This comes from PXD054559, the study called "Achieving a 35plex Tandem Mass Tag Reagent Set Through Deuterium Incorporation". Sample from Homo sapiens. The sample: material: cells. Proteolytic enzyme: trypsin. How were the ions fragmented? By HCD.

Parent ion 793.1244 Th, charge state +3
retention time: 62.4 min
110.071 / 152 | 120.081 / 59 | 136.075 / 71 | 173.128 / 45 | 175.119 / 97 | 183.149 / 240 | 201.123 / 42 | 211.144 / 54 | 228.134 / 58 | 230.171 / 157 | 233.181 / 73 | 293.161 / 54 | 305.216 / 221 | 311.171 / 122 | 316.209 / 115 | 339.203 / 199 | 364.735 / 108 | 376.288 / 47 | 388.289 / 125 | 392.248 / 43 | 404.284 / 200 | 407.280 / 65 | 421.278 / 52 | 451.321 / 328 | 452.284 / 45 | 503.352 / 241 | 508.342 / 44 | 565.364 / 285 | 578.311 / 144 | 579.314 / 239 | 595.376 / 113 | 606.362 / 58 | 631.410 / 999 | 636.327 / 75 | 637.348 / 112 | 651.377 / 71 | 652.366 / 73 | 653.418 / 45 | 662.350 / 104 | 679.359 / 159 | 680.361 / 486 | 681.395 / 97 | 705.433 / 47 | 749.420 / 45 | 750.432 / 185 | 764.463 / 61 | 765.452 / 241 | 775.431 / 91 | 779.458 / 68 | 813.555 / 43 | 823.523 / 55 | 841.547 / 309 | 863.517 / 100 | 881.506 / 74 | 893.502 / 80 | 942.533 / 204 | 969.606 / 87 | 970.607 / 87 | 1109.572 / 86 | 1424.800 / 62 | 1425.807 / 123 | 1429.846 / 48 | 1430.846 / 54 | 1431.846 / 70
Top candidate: [+304.2071]-VVQPIQVTVSENVDNK[+304.2071]
Probability: 0.99
Alternatives: -
Modified residues: a TMTpro tag on the N-terminus and a TMTpro tag on K16
Formula: C92[13C]14H179N23[15N]4O33
Monoisotopic mass: 2376.3510 Da
Error: +0.2 ppm
Matched intensity: 39%
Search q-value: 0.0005
Source protein: Low-density lipoprotein receptor-related protein 2 (LRP2, P98164)
Species: Homo sapiens
Precursor neutral mass: 2376.351 Da
Residues whose order the peaks leave open: P4-I5, V7-V9, S10-E11, V13-D14
Annotation:
110.071 / 152 "unknown" | 120.081 / 59 "unknown" | 136.075 / 71 "unknown" | 173.128 / 45 "unknown" | 175.119 / 97 "unknown" | 183.149 / 240 "unknown" | 201.123 / 42 "unknown" | 211.144 / 54 "unknown" | 228.134 / 58 "unknown" | 230.171 / 157 "unknown" | 233.181 / 73 "unknown" | 293.161 / 54 "unknown" | 305.216 / 221 "whole tag" | 311.171 / 122 "unknown" | 316.209 / 115 "unknown" | 339.203 / 199 "internal-QPI" | 364.735 / 108 "unknown" | 376.288 / 47 "a1" | 388.289 / 125 "unknown" | 392.248 / 43 "unknown" | 404.284 / 200 "b1" | 407.280 / 65 "unknown" | 421.278 / 52 "unknown" | 451.321 / 328 "y1" | 452.284 / 45 "unknown" | 503.352 / 241 "b2" | 508.342 / 44 "unknown" | 565.364 / 285 "y2" | 578.311 / 144 "unknown" | 579.314 / 239 "unknown" | 595.376 / 113 "unknown" | 606.362 / 58 "unknown" | 631.410 / 999 "b3" | 636.327 / 75 "unknown" | 637.348 / 112 "unknown" | 651.377 / 71 "unknown" | 652.366 / 73 "unknown" | 653.418 / 45 "unknown" | 662.350 / 104 "unknown" | 679.359 / 159 "unknown" | 680.361 / 486 "unknown" | 681.395 / 97 "unknown" | 705.433 / 47 "unknown" | 749.420 / 45 "unknown" | 750.432 / 185 "unknown" | 764.463 / 61 "unknown" | 765.452 / 241 "unknown" | 775.431 / 91 "unknown" | 779.458 / 68 "y4" | 813.555 / 43 "a5" | 823.523 / 55 "unknown" | 841.547 / 309 "b5" | 863.517 / 100 "unknown" | 881.506 / 74 "unknown" | 893.502 / 80 "y5" | 942.533 / 204 "unknown" | 969.606 / 87 "b6" | 970.607 / 87 "b6 isotope" | 1109.572 / 86 "y7" | 1424.800 / 62 "unknown" | 1425.807 / 123 "unknown" | 1429.846 / 48 "unknown" | 1430.846 / 54 "unknown" | 1431.846 / 70 "unknown"